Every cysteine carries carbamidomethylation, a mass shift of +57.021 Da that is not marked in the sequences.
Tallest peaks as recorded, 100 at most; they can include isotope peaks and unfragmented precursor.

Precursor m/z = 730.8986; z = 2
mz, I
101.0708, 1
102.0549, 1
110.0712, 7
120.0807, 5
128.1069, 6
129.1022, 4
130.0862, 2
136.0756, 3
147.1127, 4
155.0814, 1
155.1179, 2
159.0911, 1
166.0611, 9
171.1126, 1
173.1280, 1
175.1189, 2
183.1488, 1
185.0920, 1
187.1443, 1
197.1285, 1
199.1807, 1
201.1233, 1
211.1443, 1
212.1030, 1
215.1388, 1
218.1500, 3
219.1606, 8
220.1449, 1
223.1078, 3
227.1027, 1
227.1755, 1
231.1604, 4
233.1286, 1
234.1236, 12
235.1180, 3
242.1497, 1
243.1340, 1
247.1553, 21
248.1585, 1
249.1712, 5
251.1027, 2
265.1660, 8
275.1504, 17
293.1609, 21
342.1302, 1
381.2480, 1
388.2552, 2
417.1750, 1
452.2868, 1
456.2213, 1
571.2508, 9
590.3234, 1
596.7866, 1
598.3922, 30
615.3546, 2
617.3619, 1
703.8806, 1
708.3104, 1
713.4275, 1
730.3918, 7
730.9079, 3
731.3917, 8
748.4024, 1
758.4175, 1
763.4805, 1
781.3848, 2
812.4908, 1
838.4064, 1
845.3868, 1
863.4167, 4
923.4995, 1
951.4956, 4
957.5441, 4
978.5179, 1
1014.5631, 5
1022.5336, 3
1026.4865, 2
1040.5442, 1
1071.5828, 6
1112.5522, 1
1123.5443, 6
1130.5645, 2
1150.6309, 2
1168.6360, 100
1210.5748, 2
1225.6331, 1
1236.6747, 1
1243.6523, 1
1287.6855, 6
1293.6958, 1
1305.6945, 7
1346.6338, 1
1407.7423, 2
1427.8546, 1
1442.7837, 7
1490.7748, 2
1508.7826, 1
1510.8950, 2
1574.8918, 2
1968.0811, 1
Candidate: (+42.01)-LHPGGPFDPLGLAK (confidence 0.90)
Modified residues: acetylation on the N-terminus
Elemental formula: C69H105N17O18
Precursor mass error: +0.2 ppm
Share of listed intensity explained: 62%
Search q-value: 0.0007
Precursor neutral mass: 1459.783 Da
Fragment matches: 110.0712 (H immonium), 120.0807 (F immonium), 128.1069 (a1), 129.1022 (y1-H2O), 130.0862 (y1-NH3), 147.1127 (y1), 155.0814 (PG internal), 171.1126 (LG internal), 183.1488 (PL-CO internal), 201.1233 (y2-NH3), 211.1443 (PL internal), 212.1030 (PGG internal), 218.1500 (y2), 235.1180 (HP internal), 242.1497 (GLA internal), 265.1660 (a2), 275.1504 (b2-H2O), 293.1609 (b2), 381.2480 (PLGL internal), 388.2552 (y4), 417.1750 (GPFD internal), 452.2868 (PLGLA internal), 456.2213 (PGGPF internal), 571.2508 (PGGPFD internal), 598.3922 (y6), 845.3868 (b8-H2O), 957.5441 (y9), 1014.5631 (y10), 1071.5828 (y11), 1112.5522 (b11-H2O), 1130.5645 (b11), 1150.6309 (y12-H2O), 1168.6360 (y12), 1225.6331 (b12-H2O), 1243.6523 (b12), 1287.6855 (y13-H2O), 1305.6945 (y13)

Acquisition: Source organism: Nicotiana benthamiana. Sample details: material: leaf nuclear fractions and isolated Cajal bodies; extract: fluorescence-activated sorted nuclei and particles, crosslink reversed; method: label-free, Orbitrap Exploris 480, top20 HCD; pooled peak list. Cleaved with trypsin. These are deconvoluted peaks, so an ion of higher charge, the precursor included, can appear at its 1+ m/z.